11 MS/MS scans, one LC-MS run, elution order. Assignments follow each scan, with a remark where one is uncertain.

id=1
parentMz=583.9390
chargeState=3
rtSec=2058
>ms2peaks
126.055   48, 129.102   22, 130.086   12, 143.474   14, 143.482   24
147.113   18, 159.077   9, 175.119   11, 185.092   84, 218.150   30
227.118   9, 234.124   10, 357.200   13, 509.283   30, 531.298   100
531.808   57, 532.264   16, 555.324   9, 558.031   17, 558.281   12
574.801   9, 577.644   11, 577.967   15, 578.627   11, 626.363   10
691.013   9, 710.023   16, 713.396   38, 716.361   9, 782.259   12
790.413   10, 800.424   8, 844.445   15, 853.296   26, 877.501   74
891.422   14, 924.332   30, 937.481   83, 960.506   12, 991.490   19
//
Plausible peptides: not identified

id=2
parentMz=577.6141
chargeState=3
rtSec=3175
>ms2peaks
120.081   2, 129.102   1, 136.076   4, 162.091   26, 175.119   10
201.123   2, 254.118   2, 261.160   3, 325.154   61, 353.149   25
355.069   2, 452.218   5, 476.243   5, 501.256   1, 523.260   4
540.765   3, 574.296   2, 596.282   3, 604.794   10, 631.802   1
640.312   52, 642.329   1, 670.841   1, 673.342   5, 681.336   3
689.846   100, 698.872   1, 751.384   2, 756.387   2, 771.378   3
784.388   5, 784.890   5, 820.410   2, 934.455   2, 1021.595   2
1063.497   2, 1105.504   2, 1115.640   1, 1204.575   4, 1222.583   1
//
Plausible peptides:
1. (+26)-YYVAQENFPFRDR, favoured, 80%
2. something else, outside chance, 20%
Explained peaks: 175.12 is y1 +R, 476.24 is y7^2, 540.77 is y8^2 +E, 604.79 is y9^2 +Q, 640.31 is y10^2 +A, 689.85 is y11^2 +V, 771.38 is y12^2 +Y, 353.15 is b2 +(+26)-YY, 452.22 is b3 +V, 523.26 is b4 +A, 673.34 is y5-NH3, 820.41 is y6-NH3, 934.46 is y7-NH3, 1063.50 is y8-NH3, 596.28 is y9-NH3^2, 631.80 is y10-NH3^2, 681.34 is y11-NH3^2, 162.09 is a1, 325.15 is a2, 120.08 is imm F, 136.08 is imm Y

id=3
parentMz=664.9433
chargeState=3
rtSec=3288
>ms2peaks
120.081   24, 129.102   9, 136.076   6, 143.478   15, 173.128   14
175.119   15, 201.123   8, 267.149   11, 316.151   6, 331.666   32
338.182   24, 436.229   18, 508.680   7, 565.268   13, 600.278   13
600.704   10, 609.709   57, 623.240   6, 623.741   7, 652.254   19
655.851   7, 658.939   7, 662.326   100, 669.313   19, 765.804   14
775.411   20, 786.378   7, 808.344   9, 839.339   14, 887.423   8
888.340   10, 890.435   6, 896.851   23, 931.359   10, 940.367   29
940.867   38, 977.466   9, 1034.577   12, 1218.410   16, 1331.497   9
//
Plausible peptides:
1. LSDFGLDDDSDLPEFNR, carrying a calcium ion in place of two protons (+37.947 Da) at an undetermined site, probable, 90%
Explained peaks: 175.12 is y1 +R, 436.23 is y3 +FN, 565.27 is y4 +E, 662.33 is y5 +P, 331.67 is y5^2, 775.41 is y6 +L, 890.44 is y7 +D, 977.47 is y8 +S, 623.24 is y10^2 +D(ca)D, 765.80 is y13^2 +GLD, 839.34 is y14^2 +F, 896.85 is y15^2 +D, 940.37 is y16^2 +S, 201.12 is b2 +LS, 316.15 is b3 +D, 1218.41 is b11, 1331.50 is b12 +L, 888.34 is y15-NH3^2, 931.36 is y16-H2O^2, 173.13 is a2, 658.94 is parent-H2O^3, 120.08 is imm F, 623.74 is y10^2 iso1, 940.87 is y16^2 iso1

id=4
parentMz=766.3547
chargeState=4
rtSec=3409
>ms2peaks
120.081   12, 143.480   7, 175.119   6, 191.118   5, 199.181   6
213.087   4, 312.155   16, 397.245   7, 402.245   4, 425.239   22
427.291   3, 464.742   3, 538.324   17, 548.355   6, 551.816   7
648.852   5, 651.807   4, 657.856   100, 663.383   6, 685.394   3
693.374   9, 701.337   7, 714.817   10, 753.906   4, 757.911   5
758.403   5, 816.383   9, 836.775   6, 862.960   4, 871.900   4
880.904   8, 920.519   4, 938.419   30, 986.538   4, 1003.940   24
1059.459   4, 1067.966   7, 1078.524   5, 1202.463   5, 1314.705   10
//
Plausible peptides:
1. (+26)-VADILFNEQMDETEVEERNEQDVQR, probable, 90%
Calculated mass: 3061.3935 Da | Backbone bonds with an ion: 13 of 24 | Order not fixed by the main ion series: V1-D3, N7-E8, T13-E14, E16-D22, V23-Q24
Explained peaks: 175.12 is y1 +R, 402.25 is y3 +VQ, 651.81 is y10^2, 701.34 is y11^2 +V, 816.38 is y13^2 +TE, 880.90 is y14^2 +E, 938.42 is y15^2 +D, 1003.94 is y16^2 +M, 1067.97 is y17^2 +Q, 312.16 is b3 +(+26)-VAD, 425.24 is b4 +I, 538.32 is b5 +L, 685.39 is b6 +F, 871.90 is y14-H2O^2, 1059.46 is y17-NH3^2, 397.25 is a4, 120.08 is imm F

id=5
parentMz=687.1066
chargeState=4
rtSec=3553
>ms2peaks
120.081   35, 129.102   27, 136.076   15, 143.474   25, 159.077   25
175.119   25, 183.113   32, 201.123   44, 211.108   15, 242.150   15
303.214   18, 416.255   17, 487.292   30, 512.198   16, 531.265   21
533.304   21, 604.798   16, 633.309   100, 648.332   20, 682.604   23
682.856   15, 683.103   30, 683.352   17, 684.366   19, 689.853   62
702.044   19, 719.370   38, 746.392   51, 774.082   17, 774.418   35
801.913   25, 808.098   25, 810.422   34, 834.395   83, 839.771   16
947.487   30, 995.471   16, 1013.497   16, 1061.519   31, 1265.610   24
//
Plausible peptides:
1. EVD(cam)EINKQLQLLGFNIDADTEKR, outside chance, 30%
2. EVDE(cam)INKQLQLLGFNIDADTEKR, outside chance, 30%
3. something else, uncertain, 40%
Same sequence; the site is what is uncertain.
Explained peaks (top candidate): 175.12 is y1 +R, 303.21 is y2 +K, 533.30 is y4 +TE, 648.33 is y5 +D, 719.37 is y6 +A, 834.40 is y7 +D, 947.49 is y8 +I, 1061.52 is y9 +N, 531.27 is y9^2, 604.80 is y10^2 +F, 1265.61 is y11 +G, 633.31 is y11^2, 689.85 is y12^2 +L, 746.39 is y13^2 +L, 810.42 is y14^2 +Q, 839.77 is y21^3, 1013.50 is b8, 684.37 is b11^2 +LQL, 801.91 is y14-NH3^2, 211.11 is b2-H2O, 512.20 is b4-H2O, 995.47 is b8-H2O, 201.12 is a2, 682.60 is parent-H2O^4, 682.86 is parent-NH3^4, 242.15 is internal-QL, 120.08 is imm F, 683.10 is parent-NH3^4 iso1, 683.35 is parent-NH3^4 iso2

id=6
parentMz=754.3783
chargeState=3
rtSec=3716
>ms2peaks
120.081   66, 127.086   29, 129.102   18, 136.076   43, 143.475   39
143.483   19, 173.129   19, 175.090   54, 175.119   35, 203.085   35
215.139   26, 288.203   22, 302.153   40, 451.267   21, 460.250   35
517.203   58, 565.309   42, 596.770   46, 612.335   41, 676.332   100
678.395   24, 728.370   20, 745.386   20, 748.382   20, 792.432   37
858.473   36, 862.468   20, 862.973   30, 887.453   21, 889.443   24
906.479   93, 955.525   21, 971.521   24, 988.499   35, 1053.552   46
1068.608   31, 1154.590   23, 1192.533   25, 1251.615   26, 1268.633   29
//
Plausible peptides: none found

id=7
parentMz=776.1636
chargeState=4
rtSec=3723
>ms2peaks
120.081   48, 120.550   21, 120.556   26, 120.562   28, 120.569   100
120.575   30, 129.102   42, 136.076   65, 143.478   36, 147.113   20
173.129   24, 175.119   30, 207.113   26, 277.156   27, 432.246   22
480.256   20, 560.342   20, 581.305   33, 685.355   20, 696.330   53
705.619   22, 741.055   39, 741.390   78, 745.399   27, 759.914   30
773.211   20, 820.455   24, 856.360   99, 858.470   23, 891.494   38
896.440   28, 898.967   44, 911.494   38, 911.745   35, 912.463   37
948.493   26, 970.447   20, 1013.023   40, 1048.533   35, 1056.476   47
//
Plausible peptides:
1. AGIDMTHNRFLILQGEVEAIALM(ox)KPTSK at M+2, probable, 90%
Calculated mass: 3098.6257 Da | Backbone bonds with an ion: 11 of 27 | Order not fixed by the main ion series: A1-I12, L13-Q14, G15-E16, L22-M23, P25-S27
Explained peaks: 147.11 is y1 +K, 432.25 is y4 +PTS, 560.34 is y5 +K, 820.46 is y7 +LM(ox), 891.49 is y8 +A, 745.40 is y14^2, 685.36 is b12^2, 898.97 is b16^2, 948.49 is b17^2 +V, 1013.02 is b18^2 +E, 1048.53 is b19^2 +A, 129.10 is y1-H2O, 120.08 is imm F

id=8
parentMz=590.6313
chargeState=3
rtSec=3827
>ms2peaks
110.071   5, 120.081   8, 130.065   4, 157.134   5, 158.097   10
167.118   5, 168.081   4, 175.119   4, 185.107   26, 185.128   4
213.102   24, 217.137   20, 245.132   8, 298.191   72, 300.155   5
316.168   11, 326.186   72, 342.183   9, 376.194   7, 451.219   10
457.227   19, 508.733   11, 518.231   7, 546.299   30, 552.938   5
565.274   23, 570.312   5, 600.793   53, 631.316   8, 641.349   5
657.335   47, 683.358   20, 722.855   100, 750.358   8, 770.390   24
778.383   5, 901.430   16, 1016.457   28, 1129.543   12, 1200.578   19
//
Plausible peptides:
1. (+26)-LWMIALDMSHGINSR, favoured, 75%
2. something else, outside chance, 25%
Explained peaks: 175.12 is y1 +R, 376.19 is y3 +NS, 546.30 is y5 +GI, 683.36 is y6 +H, 342.18 is y6^2, 770.39 is y7 +S, 901.43 is y8 +M, 451.22 is y8^2, 1016.46 is y9 +D, 508.73 is y9^2, 1129.54 is y10 +L, 565.27 is y10^2, 1200.58 is y11 +A, 600.79 is y11^2, 657.34 is y12^2 +I, 722.86 is y13^2 +M, 326.19 is b2 +(+26)-LW, 457.23 is b3 +M, 570.31 is b4 +I, 641.35 is b5 +A, 298.19 is a2, 157.13 is internal-IA-CO, 185.13 is internal-IA, 217.14 is internal-MI-CO, 245.13 is internal-MI, 300.16 is internal-ALD, 316.17 is internal-MIA, 110.07 is imm H

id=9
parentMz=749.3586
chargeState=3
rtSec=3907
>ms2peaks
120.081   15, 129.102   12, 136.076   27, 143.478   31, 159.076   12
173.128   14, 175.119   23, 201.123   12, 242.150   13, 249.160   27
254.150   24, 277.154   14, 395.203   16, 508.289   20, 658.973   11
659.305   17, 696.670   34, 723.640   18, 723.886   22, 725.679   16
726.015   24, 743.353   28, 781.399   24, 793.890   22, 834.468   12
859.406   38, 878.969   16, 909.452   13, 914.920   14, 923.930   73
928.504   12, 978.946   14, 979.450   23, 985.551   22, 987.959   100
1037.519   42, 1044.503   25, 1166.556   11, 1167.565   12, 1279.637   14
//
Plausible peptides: not identified

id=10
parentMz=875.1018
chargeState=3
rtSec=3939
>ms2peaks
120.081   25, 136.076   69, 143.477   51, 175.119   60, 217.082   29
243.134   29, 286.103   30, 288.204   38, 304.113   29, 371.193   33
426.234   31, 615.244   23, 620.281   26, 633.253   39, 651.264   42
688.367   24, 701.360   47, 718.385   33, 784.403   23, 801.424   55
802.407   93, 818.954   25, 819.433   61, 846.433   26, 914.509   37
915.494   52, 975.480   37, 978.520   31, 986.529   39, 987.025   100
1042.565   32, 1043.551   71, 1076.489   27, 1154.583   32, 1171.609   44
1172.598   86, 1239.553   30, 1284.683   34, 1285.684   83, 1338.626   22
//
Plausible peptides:
1. TDSLSM(ox)PSIQYVLEQLTSN(-nh3)QTLR, uncertain, 40%
2. TDSLSM(ox)PSIQYVLEQLTSNQ(-nh3)TLR, outside chance, 30%
3. something else, outside chance, 30%
Same sequence; the site is what is uncertain.
Explained peaks (top candidate): 175.12 is y1 +R, 288.20 is y2 +L, 701.36 is y6, 802.41 is y7 +T, 915.49 is y8 +L, 1043.55 is y9 +Q, 1172.60 is y10 +E, 1285.68 is y11 +L, 987.03 is y17^2, 217.08 is b2 +TD, 304.11 is b3 +S, 651.26 is b6 +LSM(ox), 1076.49 is b10, 1239.55 is b11 +Y, 1338.63 is b12 +V, 784.40 is y7-H2O, 1154.58 is y10-H2O, 978.52 is y17-NH3^2, 286.10 is b3-H2O, 633.25 is b6-H2O, 243.13 is internal-LE, 371.19 is internal-LEQ, 426.23 is internal-PSIQ, 688.37 is internal-PSIQYV, 136.08 is imm Y

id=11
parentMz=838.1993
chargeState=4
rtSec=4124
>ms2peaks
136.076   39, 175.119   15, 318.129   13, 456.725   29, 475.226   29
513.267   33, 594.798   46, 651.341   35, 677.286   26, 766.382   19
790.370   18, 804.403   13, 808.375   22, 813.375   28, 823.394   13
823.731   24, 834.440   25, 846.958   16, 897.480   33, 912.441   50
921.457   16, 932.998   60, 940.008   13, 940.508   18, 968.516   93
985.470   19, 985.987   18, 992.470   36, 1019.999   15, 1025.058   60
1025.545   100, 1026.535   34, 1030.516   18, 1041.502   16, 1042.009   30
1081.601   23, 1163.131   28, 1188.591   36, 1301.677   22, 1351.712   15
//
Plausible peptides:
1. DRPSVEEVIYLLAATELVHVDSDKNK(cam)VPR, outside chance, 10%
2. DRPSVEEVIYLLAATELVH(cam)VDSDKNKVPR, outside chance, 10%
3. DRPSVEEVIYLLAATELVHVDSDK(cam)NKVPR, outside chance, 10%
4. something else, favoured, 70%
Same sequence; the site is what is uncertain.
Explained peaks (top candidate): 175.12 is y1 +R, 1351.71 is y11, 846.96 is y14^2 +ELV, 897.48 is y15^2 +T, 933.00 is y16^2 +A, 968.52 is y17^2 +A, 1025.06 is y18^2 +L, 1081.60 is y19^2 +L, 1163.13 is y20^2 +Y, 813.38 is b7, 912.44 is b8 +V, 456.73 is b8^2, 513.27 is b9^2 +I, 1188.59 is b10 +Y, 594.80 is b10^2, 1301.68 is b11 +L, 651.34 is b11^2, 136.08 is imm Y

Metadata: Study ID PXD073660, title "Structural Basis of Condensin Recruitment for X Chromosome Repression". This one is from Caenorhabditis elegans. Sample details: treatment: BS3 cross-linking; dose: 0.5 mM BS3; extract: in-gel trypsin digest of cross-linked bands. The protease used was trypsin. Spectra from Orbitrap Ascend.